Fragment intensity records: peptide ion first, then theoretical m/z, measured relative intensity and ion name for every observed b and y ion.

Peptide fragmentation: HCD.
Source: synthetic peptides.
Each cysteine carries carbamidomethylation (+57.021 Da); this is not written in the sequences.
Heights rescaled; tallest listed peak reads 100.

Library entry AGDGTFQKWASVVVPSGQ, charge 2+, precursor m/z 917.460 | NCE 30
• 388.183; 100.0 "y4"
• 487.251; 13.0 "y5"
• 204.098; 10.0 "y2"
• 291.130; 9.0 "y3"
• 147.076; 7.0 "y1"
• 1446.738; 7.0 "b14"
• 1062.500; 5.0 "b10"
• 1248.601; 5.0 "b12"
• 1347.669; 5.0 "b13"
• 301.114; 4.0 "b4"
• 991.463; 4.0 "b9"
• 677.289; 3.0 "b7"
• 805.384; 3.0 "b8"
• 575.270; 2.0 "b11++"
• 624.804; 2.0 "b12++"
• 1149.532; 2.0 "b11"

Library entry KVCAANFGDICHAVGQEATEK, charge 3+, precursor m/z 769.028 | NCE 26
• 1039.457; 100.0 "y19++"
• 762.363; 80.0 "y7"
• 861.431; 80.0 "y8"
• 722.827; 60.0 "b13++"
• 772.361; 60.0 "b14++"
• 932.468; 60.0 "y9"
• 147.113; 40.0 "y1"
• 535.267; 40.0 "y10++"
• 615.283; 40.0 "y11++"
• 671.825; 40.0 "y12++"
• 687.308; 40.0 "b12++"
• 923.923; 40.0 "y17++"
• 959.442; 40.0 "y18++"
• 963.435; 40.0 "b9"
• 1069.527; 40.0 "y10"
• 1088.991; 40.0 "y20++"
• 377.203; 20.0 "y3"
• 888.404; 20.0 "y16++"
• 1076.519; 20.0 "b10"
• 1236.550; 20.0 "b11"

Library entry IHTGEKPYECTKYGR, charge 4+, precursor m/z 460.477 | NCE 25
• 530.252; 100.0 "y13+++"
• 587.271; 46.3 "y9++"
• 575.939; 30.5 "y14+++"
• 391.850; 29.3 "y9+++"
• 251.150; 24.4 "b2"
• 395.204; 11.0 "y3"
• 538.745; 9.8 "y8++"
• 496.570; 8.5 "y12+++"
• 538.262; 7.3 "b5"
• 352.198; 3.7 "b3"
• 457.213; 3.7 "y7++"
• 232.140; 2.4 "y2"
• 392.692; 2.4 "y6++"
• 434.548; 2.4 "y10+++"
• 523.299; 2.4 "y4"
• 651.319; 2.4 "y10++"
• 666.357; 2.4 "b6"
• 744.351; 2.4 "y12++"
• 784.377; 2.4 "y6"
• 624.346; 1.2 "y5"
• 794.875; 1.2 "y13++"
• 913.420; 1.2 "y7"

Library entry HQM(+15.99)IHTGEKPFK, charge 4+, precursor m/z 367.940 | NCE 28
• 391.234; 100.0 "y3"
• 196.121; 82.0 "y3++"
• 294.181; 58.0 "y2"
• 475.711; 44.0 "b8++"
• 147.113; 36.0 "y1"
• 266.125; 28.0 "b2"
• 332.155; 27.0 "b5++"
• 403.724; 23.0 "y7++"
• 411.190; 22.0 "b7++"
• 526.244; 22.0 "b4"
• 472.253; 17.0 "y8++"
• 315.171; 15.0 "y8+++"
• 382.679; 15.0 "b6++"
• 539.759; 13.0 "b9++"
• 353.200; 11.0 "y6++"
• 413.160; 10.0 "b3"
• 705.393; 10.0 "y6"
• 392.526; 8.0 "b10+++"
• 441.549; 8.0 "b11+++"
• 519.329; 7.0 "y4"
• 663.303; 7.0 "b5"
• 806.441; 5.0 "y7"
• 444.564; 4.0 "y11+++"

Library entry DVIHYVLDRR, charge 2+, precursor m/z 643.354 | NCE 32
• 331.220; 100.0 "y2"
• 585.841; 96.0 "y9++"
• 175.119; 84.0 "y1"
• 479.764; 58.0 "y7++"
• 955.488; 44.0 "b8"
• 465.246; 41.0 "b4"
• 628.309; 38.0 "b5"
• 536.307; 35.0 "y8++"
• 215.103; 22.0 "b2"
• 1111.589; 18.0 "b9"
• 727.377; 17.0 "b6"
• 821.463; 17.0 "y6"
• 958.522; 11.0 "y7"
• 840.461; 10.0 "b7"

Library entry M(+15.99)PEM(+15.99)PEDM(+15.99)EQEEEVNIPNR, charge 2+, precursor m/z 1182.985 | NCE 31
• 386.215; 100.0 "y3"
• 613.342; 21.0 "y5"
• 374.138; 17.0 "b3"
• 521.173; 16.0 "b4"
• 499.299; 12.0 "y4"
• 245.095; 11.0 "b2"
• 712.410; 11.0 "y6"
• 841.453; 8.0 "y7"
• 970.495; 7.0 "y8"
• 1099.538; 6.0 "y9"
• 1227.596; 6.0 "y10"
• 1844.797; 6.0 "y15"
• 175.119; 5.0 "y1"
• 1356.639; 4.0 "y11"
• 747.269; 3.0 "b6"
• 862.296; 3.0 "b7"
• 289.162; 2.0 "y2"
• 922.902; 2.0 "y15++"
• 1503.674; 2.0 "y12"
• 1618.701; 2.0 "y13"

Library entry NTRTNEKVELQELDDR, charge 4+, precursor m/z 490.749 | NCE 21
• 405.173; 100.0 "y3"
• 593.315; 86.0 "b10++"
• 647.299; 86.0 "y5"
• 518.257; 78.0 "y4"
• 721.865; 74.0 "b12++"
• 657.344; 48.0 "b11++"
• 438.565; 33.0 "b11+++"
• 536.773; 27.0 "b9++"
• 290.146; 25.0 "y2"
• 259.632; 21.0 "y4++"
• 481.579; 20.0 "b12+++"
• 716.332; 7.0 "b6"
• 175.119; 6.0 "y1"
• 395.879; 6.0 "b10+++"
• 582.299; 5.0 "y14+++"
• 615.982; 5.0 "y15+++"
• 388.183; 4.0 "y6++"
• 472.251; 4.0 "b8++"
• 216.098; 3.0 "b2"
• 324.153; 3.0 "y5++"
• 473.247; 3.0 "b4"
• 372.199; 2.0 "b3"
• 587.290; 2.0 "b5"
• 775.358; 2.0 "y6"
• 203.090; 1.0 "y3++"
• 444.725; 1.0 "y7++"

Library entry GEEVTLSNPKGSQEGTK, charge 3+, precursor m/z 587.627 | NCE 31
• 187.071; 100.0 "b2"
• 673.849; 61.0 "y13++"
• 316.114; 60.0 "b3"
• 566.783; 46.0 "y11++"
• 523.267; 34.0 "y10++"
• 723.383; 33.0 "y14++"
• 787.905; 33.0 "y15++"
• 1045.527; 31.0 "y10"
• 623.325; 20.0 "y12++"
• 1132.559; 18.0 "y11"
• 147.113; 15.0 "y1"
• 415.182; 8.0 "b4"
• 516.230; 7.0 "b5"
• 305.182; 5.0 "y3"
• 466.246; 5.0 "y9++"
• 706.337; 4.0 "y7"
• 931.484; 4.0 "y9"
• 1245.643; 4.0 "y12"
• 1346.691; 3.0 "y13"
• 629.314; 2.0 "b6"

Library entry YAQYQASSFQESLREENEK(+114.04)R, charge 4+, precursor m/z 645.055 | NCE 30
• 766.377; 100.0 "y11++"
• 702.347; 99.0 "y10++"
• 637.826; 46.0 "y9++"
• 839.911; 45.0 "y12++"
• 883.427; 45.0 "y13++"
• 926.943; 39.0 "y14++"
• 363.166; 24.0 "b3"
• 962.461; 21.0 "y15++"
• 526.230; 15.0 "b4"
• 654.288; 13.0 "b5"
• 235.108; 12.0 "b2"
• 725.325; 12.0 "b6"
• 918.428; 11.0 "y6"
• 417.257; 10.0 "y2"
• 594.310; 9.0 "y8++"
• 560.276; 8.0 "y12+++"
• 175.119; 7.0 "y1"
• 537.768; 5.0 "y7++"
• 812.357; 4.0 "b7"
• 899.389; 4.0 "b8"
• 589.287; 2.0 "y13+++"